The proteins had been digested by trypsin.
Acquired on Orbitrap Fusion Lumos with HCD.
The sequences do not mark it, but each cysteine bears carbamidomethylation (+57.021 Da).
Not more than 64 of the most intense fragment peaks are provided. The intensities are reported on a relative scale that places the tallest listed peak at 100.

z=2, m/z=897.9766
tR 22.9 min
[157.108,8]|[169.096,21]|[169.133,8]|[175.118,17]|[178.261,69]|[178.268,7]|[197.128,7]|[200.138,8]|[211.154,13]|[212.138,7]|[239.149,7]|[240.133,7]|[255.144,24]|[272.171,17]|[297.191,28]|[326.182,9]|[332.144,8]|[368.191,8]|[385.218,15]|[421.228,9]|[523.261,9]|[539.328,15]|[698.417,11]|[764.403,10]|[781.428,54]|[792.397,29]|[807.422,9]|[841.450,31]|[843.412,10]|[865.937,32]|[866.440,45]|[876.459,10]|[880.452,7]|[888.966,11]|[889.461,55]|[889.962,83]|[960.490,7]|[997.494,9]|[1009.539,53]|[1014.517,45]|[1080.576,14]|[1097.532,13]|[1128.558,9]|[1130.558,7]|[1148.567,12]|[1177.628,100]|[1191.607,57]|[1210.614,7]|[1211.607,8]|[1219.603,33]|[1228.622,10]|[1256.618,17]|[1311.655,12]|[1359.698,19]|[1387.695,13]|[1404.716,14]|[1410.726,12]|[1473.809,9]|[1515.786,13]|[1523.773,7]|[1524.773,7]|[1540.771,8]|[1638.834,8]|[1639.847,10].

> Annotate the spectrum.
y1 +R at 175.118 | y2 +P at 272.171 | y5 +PVA at 539.328 | y7 +NQ at 781.428 | y10 +SND at 1097.532 | y11 +I at 1210.614 | y12 +T at 1311.655 | y13 +V at 1410.726 | y15 +VE at 1638.834 | b3 +RVE at 385.218 | b6 +VTI at 698.417 | b9 +SND at 1014.517 | b10 +N at 1128.558 | b11 +Q at 1256.618 | b14 +PVA at 1523.773 | y1-H2O at 157.108 | y2-NH3 at 255.144 | y3-NH3 at 326.182 | y7-NH3 at 764.403 | b2-NH3 at 239.149 | b3-NH3 at 368.191 | b9-NH3 at 997.494 | a11 at 1228.622 | prec-H2O++ at 888.966 | prec-NH3++ at 889.461 | prec-NH3++ 13C at 889.962 | b14 13C at 1524.773 | y15 13C at 1639.847

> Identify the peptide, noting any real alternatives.
RVEVTISNDNQPVAPR
Confidence in the match: 0.99

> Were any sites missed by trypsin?
The enzyme failed to cut after R1, giving a count of 1.